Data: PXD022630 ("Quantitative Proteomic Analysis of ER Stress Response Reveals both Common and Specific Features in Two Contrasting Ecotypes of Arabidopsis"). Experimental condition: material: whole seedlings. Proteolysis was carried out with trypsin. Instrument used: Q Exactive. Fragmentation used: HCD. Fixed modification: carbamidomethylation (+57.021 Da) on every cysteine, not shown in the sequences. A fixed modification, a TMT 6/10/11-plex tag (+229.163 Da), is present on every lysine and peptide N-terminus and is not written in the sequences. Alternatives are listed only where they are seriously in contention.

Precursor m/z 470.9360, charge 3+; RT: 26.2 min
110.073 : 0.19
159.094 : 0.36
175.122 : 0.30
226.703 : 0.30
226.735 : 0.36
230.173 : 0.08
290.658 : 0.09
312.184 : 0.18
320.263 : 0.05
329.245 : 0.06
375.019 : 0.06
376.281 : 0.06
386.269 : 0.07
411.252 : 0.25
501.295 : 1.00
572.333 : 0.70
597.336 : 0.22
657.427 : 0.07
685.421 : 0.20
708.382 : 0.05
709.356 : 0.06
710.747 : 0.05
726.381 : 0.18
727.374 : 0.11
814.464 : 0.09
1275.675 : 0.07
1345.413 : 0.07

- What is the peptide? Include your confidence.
  VGDALEWVHR, 99%

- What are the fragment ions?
  b_3 = 501.295, b_4 = 572.333, immonium W = 159.094, y_1 = 175.122, y_3 = 411.252, y_4 = 597.336, b_5 = 685.421, immonium H = 110.073, y_5 = 726.381, y_2 = 312.184, y_5 13C = 727.374, b_6 = 814.464, y_4-NH3 2+ = 290.658, cleaved tag = 230.173, b_2 = 386.269, a_5 = 657.427, b_1 = 329.245, y_5-NH3 = 709.356

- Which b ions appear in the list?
  b1, b2, b3, b4, b5 and b6.

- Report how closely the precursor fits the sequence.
  The expected m/z is 470.9279, making the error +17.2 ppm.

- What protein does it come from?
  Delta(24)-sterol reductase (DIM, Q39085), residues 402 to 411.